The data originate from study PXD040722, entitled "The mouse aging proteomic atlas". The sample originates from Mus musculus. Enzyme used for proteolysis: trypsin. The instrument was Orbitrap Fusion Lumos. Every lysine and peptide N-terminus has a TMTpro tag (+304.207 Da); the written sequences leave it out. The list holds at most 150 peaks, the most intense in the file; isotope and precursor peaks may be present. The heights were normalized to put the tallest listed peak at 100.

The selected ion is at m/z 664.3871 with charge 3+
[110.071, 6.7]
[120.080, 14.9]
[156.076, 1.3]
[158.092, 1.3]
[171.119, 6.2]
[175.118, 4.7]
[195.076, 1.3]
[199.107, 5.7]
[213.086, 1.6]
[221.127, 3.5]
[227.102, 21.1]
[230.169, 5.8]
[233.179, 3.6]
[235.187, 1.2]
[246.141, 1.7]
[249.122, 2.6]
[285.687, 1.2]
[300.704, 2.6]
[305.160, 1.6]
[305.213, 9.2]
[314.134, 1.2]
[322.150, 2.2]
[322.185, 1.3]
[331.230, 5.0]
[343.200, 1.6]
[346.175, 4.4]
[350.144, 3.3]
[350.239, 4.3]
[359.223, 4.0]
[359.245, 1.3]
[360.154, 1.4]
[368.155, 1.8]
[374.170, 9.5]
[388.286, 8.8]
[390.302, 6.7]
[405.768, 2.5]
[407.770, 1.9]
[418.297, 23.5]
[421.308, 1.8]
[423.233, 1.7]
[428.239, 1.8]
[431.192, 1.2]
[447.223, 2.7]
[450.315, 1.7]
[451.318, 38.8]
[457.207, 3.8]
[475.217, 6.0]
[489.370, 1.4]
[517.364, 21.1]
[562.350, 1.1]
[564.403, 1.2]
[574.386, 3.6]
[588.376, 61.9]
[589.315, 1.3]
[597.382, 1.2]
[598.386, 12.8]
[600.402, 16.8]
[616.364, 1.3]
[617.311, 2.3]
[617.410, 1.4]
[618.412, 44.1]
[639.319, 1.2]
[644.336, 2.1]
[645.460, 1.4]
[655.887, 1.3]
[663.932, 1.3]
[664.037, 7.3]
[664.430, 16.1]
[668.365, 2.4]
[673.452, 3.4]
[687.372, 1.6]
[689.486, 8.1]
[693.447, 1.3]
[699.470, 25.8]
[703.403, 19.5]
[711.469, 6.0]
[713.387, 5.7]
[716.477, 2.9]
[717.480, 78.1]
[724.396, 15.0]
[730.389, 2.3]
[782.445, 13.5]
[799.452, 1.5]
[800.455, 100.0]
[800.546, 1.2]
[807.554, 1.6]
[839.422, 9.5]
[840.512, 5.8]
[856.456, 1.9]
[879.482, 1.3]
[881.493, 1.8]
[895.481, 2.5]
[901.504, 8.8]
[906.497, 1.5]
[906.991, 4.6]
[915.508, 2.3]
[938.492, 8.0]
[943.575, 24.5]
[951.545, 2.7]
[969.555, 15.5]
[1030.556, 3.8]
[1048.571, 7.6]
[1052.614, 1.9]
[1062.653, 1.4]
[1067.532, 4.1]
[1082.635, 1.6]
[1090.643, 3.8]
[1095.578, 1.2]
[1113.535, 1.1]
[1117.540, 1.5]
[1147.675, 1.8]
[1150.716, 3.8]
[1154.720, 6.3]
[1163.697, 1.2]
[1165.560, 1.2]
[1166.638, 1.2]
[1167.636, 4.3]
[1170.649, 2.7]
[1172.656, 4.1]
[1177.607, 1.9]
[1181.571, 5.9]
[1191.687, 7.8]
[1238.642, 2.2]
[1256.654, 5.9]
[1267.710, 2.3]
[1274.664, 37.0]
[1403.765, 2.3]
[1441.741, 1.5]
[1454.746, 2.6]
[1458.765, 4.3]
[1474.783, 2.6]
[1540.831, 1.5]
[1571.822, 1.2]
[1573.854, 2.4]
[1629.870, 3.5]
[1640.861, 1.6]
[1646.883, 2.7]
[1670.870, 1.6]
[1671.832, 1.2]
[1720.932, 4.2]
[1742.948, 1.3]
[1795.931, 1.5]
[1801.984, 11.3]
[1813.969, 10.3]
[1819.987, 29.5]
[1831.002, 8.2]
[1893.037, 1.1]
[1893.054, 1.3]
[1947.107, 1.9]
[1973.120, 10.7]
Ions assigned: 110.071 immonium H, 120.080 immonium F, 199.107 internal TP, 213.086 internal PD, 221.127 internal FT-CO, 227.102 internal PE, 249.122 internal FT, 305.213 cleaved tag, 314.134 internal TPD, 343.200 y3-H2O(2+), 346.175 internal FTP, 350.144 internal PDH, 374.170 internal PEF, 390.302 a1, 418.297 b1, 451.318 y1, 475.217 internal PEFT, 489.370 a2, 517.364 b2, 588.376 y2, 589.315 y7(2+), 600.402 b3-H2O, 618.412 b3, 687.372 y9(2+), 689.486 a4, 699.470 b4-H2O, 703.403 y3, 717.480 b4, 782.445 y4-H2O, 800.455 y4, 901.504 y5, 943.575 b6, 1030.556 y6-H2O, 1048.571 y6, 1062.653 a7, 1090.643 b7, 1163.697 a8, 1177.607 y7, 1191.687 b8, 1256.654 y8-H2O, 1274.664 y8, 1403.765 b10, 1474.783 y10, 1540.831 b11, 1573.854 y11
Best hit: IVTVPEFTPDHK [near certain]
Modifications: only the fixed ones
Elemental formula: C80[13C]14H149N17[15N]4O25
Theoretical neutral mass: 1990.1385 Da
Matched intensity: 63%
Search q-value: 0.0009